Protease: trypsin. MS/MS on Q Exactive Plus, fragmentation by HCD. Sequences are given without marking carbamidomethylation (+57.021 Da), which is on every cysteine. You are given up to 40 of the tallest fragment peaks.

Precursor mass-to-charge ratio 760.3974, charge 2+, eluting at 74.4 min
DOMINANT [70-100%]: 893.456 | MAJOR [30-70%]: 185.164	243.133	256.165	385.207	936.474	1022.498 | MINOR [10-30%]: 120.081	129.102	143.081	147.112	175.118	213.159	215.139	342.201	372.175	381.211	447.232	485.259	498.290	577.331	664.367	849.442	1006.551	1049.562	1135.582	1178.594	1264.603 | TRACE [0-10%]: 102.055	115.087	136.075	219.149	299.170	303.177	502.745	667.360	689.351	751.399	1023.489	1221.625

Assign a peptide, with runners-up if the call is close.
[Carbamyl]-VLEIEPEQVHQR
Match confidence: good

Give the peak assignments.
y1 (175.12), y2 (303.18), y5 (667.36), y7 (893.46), y7(2+) (447.23), y8 (1022.50), y9 (1135.58), y11(2+) (689.35), b1 (143.08), b2 (256.17), b3 (385.21), b4 (498.29), y8-18(2+) (502.75), a1 (115.09), int. LE-28 (215.14), int. LE (243.13), int. EIE (372.18), int. LEIE (485.26), E immonium (102.06)